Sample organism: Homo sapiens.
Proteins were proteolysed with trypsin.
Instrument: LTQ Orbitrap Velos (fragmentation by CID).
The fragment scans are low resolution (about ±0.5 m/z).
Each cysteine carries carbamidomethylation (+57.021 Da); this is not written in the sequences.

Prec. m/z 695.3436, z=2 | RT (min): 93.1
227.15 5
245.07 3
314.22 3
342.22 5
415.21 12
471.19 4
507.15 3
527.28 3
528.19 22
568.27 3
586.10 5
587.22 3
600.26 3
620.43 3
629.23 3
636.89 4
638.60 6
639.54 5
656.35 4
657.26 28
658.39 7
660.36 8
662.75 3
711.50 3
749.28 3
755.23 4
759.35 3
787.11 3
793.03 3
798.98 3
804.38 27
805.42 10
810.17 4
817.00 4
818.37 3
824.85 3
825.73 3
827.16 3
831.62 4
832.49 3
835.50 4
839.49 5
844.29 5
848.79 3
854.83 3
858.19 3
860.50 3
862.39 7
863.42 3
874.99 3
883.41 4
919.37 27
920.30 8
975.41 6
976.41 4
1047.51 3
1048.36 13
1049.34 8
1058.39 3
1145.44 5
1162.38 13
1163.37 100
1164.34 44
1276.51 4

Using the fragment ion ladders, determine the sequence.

The neutral mass is 1388.673 Da for the 2+ precursor at m/z 695.3436.

y ladder, read from the C-terminal end, beginning with water plus a proton (19.018):
y 415.21: +396.19 = a stretch that the mass alone does not identify
y 528.19: +112.98 = L/I
y 657.26: +129.07 = E
y 804.38: +147.12 = F
y 919.37: +114.99 = D
y 1048.36: +128.99 = E
y 1163.37: +115.01 = D
y 1276.51: +113.14 = L/I
What is left from the last y ion to MH+: 113.17 = L/I

b ladder (N-terminus first), start = proton (1.007):
b2 227.15: +226.14 = a gap consistent with E + P, or L/I + L/I
b3 342.22: +115.07 = D
b4 471.19: +128.97 = E
b 862.39: +391.20 = a stretch that the mass alone does not identify
b 975.41: +113.02 = L/I
What remains between the final b ion and the whole peptide (MH+, less water)? 396.26 = a stretch that the mass alone does not identify

Reading, N- to C-terminus: LLDEDFEL{396.19} (unresolved stretches are given as masses). Leu and Ile weigh the same, so both are written L.

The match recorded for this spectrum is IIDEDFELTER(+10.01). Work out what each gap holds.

- TER(+10.01): calculated 396.200, observed 396.19
Calculated mass 1388.670 Da; observed 1388.673 Da.

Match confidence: almost certain, 99%
Peak annotations:
y3	415.21
y4	528.19
y5	657.26
y6	804.38
y7	919.37
y8	1048.36
y9	1163.37
y10	1276.51
b2	227.15
b3	342.22
b4	471.19
b7	862.39
b8	975.41
y9-H2O	1145.44
b5-H2O	568.27
b7-H2O	844.29
b9-H2O	1058.39
y5 iso1	658.39
y6 iso1	805.42
b7 iso1	863.42
y7 iso1	920.30
b8 iso1	976.41
y8 iso1	1049.34
y9 iso1	1164.34